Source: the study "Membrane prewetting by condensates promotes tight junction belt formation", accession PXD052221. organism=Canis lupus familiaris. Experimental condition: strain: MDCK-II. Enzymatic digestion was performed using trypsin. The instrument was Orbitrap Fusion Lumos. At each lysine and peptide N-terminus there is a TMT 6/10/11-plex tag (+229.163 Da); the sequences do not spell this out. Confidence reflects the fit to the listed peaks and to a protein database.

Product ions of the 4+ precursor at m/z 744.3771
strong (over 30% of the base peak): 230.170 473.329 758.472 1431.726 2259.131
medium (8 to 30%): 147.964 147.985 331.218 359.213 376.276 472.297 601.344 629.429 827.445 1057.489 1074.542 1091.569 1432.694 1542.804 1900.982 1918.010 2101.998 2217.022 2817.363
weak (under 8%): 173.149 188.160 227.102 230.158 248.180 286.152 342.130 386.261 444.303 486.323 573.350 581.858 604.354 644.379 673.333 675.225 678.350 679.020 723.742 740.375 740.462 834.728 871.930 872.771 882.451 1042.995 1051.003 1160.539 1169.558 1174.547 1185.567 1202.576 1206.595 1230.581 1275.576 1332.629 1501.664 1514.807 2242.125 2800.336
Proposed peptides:
  EIEDPEDQKPEDW(+31.99)DERPK	90%
Elemental formula: C120[13C]12H203N28[15N]3O46 | Calculated mass: 2973.4812 Da | Precursor mass error: -0.6 ppm | Intensity explained: 68% | Backbone bonds with an ion: 14 of 17 | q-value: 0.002 | From protein: Calnexin (CANX, P24643) | Location: 276-293 | Species: Canis lupus | Residues whose order the peaks leave open: P5-E6, Q8-K9, P10-E11
Peak annotations: 758.472 y4; 2259.131 y14; 230.170 tag ion; 473.329 y2; 359.213 b1; 1057.489 b7; 1918.010 y11; 601.344 b3; 1432.694 y9; 629.429 y3; 1091.569 y6; 1542.804 b9; 827.445 internal PEDQK; 1900.982 y11-NH3; 472.297 b2; 1074.542 y6-NH3; 2101.998 b13; 376.276 y1; 331.218 a1; 2217.022 b14; 1514.807 a9; 1206.595 y7; 834.728 b16(3+); 740.462 y4-H2O; 675.225 internal PEDW(+31.99)D; 444.303 a2; 342.130 internal EDP; 678.350 y12(3+); 227.102 internal PE; 1042.995 b13-NH3(2+); 872.771 y17(3+); 486.323 internal QK; 573.350 a3; 286.152 internal ER